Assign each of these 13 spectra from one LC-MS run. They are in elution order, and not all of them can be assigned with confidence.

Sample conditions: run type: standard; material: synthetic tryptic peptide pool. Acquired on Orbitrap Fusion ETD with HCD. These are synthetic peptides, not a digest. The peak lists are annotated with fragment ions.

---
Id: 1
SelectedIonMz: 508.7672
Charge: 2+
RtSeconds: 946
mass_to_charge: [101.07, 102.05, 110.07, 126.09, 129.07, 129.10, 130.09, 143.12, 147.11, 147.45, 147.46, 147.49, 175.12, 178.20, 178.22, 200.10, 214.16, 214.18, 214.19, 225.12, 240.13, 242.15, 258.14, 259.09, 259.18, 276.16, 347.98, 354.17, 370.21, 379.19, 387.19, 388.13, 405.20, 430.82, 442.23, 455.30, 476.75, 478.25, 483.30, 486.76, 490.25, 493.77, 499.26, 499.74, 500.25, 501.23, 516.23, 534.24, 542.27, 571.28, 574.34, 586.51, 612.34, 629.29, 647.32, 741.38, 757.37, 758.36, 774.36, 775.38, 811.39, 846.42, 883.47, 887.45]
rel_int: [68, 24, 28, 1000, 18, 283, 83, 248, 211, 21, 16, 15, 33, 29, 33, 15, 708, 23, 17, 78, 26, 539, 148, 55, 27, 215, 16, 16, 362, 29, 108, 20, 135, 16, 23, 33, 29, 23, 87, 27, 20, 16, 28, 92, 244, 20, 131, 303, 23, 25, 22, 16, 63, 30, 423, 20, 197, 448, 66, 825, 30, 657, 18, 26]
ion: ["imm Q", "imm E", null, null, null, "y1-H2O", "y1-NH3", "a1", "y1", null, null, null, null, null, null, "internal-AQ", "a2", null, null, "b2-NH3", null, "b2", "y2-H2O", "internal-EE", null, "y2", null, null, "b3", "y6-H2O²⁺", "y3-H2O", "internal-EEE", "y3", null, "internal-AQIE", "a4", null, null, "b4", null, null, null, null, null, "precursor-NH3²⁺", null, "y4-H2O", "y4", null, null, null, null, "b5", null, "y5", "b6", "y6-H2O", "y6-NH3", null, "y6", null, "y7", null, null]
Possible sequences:
* [Acetyl]-KAQIEEEK, 0.60
* K[Acetyl]AQIEEEK, 0.25
The site of the modification is ambiguous.

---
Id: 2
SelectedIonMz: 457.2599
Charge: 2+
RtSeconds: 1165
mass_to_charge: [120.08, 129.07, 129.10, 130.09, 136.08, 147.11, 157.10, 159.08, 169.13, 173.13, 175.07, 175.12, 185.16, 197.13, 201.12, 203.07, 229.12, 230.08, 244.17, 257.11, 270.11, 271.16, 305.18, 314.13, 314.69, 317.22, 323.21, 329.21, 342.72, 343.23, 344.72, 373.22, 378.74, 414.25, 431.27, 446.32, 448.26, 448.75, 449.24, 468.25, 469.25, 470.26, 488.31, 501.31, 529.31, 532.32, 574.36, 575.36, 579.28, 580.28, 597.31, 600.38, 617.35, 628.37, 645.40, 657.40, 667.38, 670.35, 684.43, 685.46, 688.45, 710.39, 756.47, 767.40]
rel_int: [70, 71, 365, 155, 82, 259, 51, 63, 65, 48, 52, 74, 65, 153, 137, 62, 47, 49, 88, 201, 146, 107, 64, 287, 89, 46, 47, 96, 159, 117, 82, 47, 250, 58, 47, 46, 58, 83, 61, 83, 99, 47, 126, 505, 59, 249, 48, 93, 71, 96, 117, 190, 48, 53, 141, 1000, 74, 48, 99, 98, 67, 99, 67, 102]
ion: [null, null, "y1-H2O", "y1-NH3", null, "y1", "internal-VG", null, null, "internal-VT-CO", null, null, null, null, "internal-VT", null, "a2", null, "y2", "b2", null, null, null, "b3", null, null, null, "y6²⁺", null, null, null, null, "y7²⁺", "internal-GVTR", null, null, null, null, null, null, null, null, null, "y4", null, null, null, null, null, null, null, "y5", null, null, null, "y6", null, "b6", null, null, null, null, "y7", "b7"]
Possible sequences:
* [Acetyl]-DVGVTRPK, 0.85
Elemental formula: C39H68N12O13 | Monoisotopic mass: 912.5029 Da | Precursor error: +2.6 ppm | Matched intensity: 51%

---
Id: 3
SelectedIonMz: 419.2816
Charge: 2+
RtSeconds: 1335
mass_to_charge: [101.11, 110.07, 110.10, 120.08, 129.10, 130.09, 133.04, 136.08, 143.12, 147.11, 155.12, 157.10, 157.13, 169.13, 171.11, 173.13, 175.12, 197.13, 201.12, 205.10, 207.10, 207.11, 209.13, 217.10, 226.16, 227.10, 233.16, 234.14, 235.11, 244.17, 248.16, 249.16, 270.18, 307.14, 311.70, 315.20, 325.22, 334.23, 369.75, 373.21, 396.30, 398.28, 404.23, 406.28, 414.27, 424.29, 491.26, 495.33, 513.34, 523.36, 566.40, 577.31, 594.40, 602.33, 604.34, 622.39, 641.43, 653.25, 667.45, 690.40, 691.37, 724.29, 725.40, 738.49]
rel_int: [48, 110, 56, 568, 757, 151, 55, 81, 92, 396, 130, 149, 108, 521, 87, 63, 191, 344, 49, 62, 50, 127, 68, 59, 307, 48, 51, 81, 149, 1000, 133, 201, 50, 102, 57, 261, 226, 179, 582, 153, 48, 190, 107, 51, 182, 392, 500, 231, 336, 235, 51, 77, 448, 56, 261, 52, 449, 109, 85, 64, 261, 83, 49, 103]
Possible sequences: unidentified

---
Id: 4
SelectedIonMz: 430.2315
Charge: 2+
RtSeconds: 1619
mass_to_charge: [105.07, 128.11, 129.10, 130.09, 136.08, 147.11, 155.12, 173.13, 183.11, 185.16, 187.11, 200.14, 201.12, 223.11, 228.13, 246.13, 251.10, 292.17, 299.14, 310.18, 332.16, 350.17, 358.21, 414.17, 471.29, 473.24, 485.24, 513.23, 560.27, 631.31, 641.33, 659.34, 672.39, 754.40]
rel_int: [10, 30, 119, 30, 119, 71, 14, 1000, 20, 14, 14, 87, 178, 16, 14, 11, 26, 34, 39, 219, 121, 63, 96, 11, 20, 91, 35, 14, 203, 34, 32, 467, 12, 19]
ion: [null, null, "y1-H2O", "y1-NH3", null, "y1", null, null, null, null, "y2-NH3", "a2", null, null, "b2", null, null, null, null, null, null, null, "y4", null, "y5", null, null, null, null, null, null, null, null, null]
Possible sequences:
* NLC[Carbamidomethyl]LPGGK as its M+1 isotope, 0.85
Elemental formula: C36H63N11O11S | Monoisotopic mass: 857.4429 Da | Matched intensity: 14%

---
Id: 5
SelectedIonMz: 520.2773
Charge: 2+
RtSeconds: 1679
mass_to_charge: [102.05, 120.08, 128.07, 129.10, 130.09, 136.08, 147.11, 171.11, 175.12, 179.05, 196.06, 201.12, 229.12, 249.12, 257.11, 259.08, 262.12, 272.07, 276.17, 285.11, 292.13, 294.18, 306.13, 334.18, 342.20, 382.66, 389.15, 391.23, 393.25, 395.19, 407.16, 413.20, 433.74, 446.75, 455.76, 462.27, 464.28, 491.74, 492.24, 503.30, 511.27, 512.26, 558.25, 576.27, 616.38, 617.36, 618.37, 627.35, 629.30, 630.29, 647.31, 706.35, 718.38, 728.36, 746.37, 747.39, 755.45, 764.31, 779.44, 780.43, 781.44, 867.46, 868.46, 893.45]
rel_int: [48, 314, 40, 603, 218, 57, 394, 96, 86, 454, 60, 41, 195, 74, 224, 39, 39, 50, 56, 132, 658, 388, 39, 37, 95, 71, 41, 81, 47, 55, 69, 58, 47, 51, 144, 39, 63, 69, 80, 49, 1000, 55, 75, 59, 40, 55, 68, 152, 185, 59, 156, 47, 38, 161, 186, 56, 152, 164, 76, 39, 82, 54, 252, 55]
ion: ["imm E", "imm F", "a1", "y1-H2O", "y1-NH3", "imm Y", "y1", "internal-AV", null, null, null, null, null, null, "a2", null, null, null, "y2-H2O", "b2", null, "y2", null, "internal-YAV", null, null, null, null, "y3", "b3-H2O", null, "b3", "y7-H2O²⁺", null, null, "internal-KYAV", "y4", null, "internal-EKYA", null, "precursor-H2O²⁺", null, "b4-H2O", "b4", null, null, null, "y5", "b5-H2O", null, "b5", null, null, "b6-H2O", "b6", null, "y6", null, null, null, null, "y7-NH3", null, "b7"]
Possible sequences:
* [Delta:H(2)C(2)]-EEKYAVFK, 0.60

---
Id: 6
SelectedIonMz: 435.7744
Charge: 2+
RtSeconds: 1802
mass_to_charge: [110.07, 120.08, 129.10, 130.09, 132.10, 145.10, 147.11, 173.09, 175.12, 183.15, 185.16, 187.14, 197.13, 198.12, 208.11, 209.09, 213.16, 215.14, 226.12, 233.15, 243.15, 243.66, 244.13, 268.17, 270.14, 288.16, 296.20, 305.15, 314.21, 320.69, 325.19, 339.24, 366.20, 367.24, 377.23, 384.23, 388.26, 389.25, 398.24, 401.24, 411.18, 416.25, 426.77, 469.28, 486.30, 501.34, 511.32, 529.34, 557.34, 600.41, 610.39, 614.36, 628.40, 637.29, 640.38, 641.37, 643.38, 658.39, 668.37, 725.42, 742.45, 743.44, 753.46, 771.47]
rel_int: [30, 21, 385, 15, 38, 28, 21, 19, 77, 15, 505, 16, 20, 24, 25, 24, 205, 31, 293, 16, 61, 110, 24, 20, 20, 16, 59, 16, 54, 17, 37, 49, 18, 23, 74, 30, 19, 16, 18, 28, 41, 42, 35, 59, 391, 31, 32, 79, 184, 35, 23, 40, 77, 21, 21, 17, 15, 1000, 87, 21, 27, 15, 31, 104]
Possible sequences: none found

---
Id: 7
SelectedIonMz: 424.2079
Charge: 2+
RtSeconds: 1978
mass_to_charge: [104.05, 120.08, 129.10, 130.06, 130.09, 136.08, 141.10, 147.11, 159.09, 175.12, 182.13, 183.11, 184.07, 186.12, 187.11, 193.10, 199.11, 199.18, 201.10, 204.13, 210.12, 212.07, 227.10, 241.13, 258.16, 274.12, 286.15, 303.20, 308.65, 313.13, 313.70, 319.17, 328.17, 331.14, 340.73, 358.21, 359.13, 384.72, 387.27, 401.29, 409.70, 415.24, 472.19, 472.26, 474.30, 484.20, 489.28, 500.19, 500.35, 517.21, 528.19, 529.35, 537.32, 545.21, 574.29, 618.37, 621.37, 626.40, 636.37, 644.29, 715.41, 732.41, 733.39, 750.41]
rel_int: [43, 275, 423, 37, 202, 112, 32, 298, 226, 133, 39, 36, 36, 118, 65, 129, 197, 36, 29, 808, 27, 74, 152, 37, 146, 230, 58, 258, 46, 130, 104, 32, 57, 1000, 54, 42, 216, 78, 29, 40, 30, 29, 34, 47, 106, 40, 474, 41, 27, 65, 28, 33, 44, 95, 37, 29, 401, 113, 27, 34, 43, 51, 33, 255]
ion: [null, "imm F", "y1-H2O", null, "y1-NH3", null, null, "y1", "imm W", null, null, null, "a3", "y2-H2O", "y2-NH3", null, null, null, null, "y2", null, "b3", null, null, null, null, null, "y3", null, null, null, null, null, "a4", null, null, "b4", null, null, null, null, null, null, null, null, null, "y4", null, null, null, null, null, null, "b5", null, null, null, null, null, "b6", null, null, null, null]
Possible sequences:
* GD[Dehydrated]GFWVGK, 0.85
Elemental formula: C41H54N10O10 | Monoisotopic mass: 846.4024 Da | Precursor error: -1.4 ppm | Matched intensity: 56%

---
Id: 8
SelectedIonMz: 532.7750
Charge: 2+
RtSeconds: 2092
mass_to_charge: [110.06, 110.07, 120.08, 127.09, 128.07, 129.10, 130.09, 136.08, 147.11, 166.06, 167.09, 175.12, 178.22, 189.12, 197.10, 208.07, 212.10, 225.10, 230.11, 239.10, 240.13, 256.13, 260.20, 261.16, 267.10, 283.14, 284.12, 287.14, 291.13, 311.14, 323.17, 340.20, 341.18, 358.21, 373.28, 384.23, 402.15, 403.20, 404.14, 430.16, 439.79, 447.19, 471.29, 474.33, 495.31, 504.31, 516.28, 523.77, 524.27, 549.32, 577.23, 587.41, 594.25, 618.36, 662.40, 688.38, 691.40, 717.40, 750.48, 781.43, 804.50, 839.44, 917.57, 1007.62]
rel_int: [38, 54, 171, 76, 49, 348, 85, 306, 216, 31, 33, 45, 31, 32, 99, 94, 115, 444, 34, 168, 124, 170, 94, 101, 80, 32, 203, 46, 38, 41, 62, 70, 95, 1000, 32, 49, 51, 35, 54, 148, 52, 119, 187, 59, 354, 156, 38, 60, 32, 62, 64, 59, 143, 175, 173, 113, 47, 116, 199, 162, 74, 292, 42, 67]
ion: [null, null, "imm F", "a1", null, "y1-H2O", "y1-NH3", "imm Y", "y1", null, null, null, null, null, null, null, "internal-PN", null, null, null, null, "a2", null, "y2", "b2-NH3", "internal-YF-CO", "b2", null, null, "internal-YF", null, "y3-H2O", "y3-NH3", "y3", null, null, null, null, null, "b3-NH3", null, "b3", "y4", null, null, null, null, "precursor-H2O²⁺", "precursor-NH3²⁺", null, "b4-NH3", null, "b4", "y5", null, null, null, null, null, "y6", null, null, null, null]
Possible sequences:
* [Delta:H(2)C(2)]-QEYFIPNK, 0.85
Monoisotopic mass: 1063.5338 Da | Precursor error: +1.5 ppm | Matched intensity: 54%

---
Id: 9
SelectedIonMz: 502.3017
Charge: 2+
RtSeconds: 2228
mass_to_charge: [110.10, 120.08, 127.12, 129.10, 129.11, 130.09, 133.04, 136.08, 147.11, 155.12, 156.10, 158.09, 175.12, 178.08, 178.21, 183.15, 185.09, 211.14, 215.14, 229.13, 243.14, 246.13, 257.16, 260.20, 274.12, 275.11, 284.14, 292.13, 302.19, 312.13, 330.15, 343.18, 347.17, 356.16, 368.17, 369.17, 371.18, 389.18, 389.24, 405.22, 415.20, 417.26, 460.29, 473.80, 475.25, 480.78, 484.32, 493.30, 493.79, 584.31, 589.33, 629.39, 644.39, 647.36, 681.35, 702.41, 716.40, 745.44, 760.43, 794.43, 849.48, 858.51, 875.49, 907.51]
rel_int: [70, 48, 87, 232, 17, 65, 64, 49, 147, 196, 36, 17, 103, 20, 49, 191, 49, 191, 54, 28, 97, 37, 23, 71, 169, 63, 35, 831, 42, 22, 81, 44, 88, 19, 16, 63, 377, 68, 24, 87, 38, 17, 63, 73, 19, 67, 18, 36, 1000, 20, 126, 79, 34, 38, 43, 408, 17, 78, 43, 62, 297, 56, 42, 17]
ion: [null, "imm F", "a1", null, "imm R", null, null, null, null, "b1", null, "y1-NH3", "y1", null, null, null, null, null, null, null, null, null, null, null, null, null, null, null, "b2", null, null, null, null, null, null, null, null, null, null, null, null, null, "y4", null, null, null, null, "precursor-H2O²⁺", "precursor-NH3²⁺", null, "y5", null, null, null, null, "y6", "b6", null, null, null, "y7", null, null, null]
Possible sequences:
* [Delta:H(2)C(2)]-KFLEATLR, 0.75

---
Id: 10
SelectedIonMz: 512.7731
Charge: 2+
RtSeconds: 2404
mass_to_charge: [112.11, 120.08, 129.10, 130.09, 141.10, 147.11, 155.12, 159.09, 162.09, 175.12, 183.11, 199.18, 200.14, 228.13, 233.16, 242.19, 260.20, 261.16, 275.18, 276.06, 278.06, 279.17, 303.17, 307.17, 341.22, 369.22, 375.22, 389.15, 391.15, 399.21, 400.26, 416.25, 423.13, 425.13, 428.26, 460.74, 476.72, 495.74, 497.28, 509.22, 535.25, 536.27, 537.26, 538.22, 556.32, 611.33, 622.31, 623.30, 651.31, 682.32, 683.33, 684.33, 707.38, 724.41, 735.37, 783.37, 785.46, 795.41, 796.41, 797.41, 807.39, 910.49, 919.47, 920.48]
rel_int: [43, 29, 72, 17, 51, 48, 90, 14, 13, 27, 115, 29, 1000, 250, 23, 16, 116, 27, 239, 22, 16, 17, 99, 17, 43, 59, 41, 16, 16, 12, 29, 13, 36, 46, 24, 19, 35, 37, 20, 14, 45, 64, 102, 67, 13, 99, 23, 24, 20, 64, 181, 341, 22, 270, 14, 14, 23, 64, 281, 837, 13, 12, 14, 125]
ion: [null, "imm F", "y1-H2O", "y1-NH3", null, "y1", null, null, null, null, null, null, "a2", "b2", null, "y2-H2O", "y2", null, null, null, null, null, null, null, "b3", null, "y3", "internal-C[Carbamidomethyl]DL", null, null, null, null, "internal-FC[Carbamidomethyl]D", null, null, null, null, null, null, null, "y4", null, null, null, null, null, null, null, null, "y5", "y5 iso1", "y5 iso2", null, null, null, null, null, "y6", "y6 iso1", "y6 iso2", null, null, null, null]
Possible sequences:
* NIIFC[Carbamidomethyl]DLK as its M+2 isotope, 0.99
Elemental formula: C46H75N11O13S | Monoisotopic mass: 1021.5267 Da | Matched intensity: 63%

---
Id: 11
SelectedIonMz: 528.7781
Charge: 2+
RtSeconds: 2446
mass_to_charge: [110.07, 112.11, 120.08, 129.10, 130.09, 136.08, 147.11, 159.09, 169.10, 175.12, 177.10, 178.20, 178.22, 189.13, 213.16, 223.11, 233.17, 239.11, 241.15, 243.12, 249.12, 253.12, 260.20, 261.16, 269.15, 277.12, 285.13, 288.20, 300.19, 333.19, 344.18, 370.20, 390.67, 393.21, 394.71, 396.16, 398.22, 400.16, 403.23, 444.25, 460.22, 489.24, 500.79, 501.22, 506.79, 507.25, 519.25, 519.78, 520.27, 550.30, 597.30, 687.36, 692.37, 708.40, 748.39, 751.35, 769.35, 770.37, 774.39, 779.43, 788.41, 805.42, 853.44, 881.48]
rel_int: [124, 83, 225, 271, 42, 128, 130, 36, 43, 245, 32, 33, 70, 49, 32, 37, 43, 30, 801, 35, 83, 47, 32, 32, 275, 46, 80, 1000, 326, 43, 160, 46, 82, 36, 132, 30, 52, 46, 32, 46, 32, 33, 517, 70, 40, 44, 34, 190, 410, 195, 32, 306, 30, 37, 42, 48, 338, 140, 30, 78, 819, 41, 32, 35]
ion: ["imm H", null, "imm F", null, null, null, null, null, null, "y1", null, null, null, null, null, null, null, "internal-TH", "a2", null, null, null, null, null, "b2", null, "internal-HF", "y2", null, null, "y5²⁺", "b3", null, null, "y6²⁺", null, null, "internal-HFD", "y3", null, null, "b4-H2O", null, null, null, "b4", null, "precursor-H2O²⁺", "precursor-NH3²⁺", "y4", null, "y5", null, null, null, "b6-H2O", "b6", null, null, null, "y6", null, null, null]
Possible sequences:
* [Delta:H(2)C(2)]-EITHFDLR, 0.70

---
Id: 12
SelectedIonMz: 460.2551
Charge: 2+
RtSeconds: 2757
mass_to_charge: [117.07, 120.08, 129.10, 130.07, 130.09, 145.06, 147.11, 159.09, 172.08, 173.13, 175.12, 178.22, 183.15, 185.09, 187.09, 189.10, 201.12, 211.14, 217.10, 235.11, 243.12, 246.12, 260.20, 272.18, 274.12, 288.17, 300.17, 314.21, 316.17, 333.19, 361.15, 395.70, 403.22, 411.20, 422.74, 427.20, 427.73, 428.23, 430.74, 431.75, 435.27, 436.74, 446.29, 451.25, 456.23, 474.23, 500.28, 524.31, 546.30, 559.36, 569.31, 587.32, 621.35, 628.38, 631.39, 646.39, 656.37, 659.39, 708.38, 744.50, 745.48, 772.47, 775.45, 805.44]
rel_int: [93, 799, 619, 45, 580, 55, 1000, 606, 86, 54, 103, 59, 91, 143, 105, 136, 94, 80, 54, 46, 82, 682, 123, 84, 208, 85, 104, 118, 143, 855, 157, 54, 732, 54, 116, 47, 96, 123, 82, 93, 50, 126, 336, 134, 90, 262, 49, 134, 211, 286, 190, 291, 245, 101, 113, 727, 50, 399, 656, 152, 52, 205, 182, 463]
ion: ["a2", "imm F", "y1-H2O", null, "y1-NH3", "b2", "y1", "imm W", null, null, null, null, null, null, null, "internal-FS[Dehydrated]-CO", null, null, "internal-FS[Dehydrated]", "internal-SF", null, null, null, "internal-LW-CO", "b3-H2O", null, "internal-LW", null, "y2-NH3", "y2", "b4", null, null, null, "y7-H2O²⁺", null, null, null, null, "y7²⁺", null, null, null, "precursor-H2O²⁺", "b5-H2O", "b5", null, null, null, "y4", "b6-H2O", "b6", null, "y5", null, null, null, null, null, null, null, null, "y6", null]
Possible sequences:
* GSFS[Dehydrated]LLWK, 0.70
* GS[Dehydrated]FSLLWK, 0.10
The site of the modification is ambiguous.

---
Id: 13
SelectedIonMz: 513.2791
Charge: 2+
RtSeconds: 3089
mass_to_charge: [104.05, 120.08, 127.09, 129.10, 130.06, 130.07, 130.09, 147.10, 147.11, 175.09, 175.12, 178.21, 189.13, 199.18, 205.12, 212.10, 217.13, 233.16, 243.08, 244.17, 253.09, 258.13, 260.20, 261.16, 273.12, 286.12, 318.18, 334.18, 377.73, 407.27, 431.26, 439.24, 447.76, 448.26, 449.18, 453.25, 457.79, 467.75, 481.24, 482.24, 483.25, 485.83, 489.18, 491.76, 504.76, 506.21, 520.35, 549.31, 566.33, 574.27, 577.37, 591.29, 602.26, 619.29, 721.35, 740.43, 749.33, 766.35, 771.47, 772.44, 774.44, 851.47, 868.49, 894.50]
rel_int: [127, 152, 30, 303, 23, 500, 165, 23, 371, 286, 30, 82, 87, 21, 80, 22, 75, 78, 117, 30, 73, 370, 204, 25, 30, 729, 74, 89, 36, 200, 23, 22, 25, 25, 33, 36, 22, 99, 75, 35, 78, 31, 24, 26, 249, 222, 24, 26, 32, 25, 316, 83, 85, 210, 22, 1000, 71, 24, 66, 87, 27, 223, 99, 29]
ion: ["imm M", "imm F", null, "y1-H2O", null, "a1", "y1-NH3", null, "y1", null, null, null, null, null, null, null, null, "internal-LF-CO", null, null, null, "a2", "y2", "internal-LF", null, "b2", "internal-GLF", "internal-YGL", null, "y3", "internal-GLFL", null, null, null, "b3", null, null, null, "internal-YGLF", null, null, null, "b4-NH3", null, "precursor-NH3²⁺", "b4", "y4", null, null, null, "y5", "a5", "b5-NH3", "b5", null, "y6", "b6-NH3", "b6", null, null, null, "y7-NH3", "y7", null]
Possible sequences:
* [Delta:H(2)C(2)]-MQYGLFLK, 0.90
Monoisotopic mass: 1024.5416 Da | Precursor error: +2.0 ppm | Matched intensity: 78%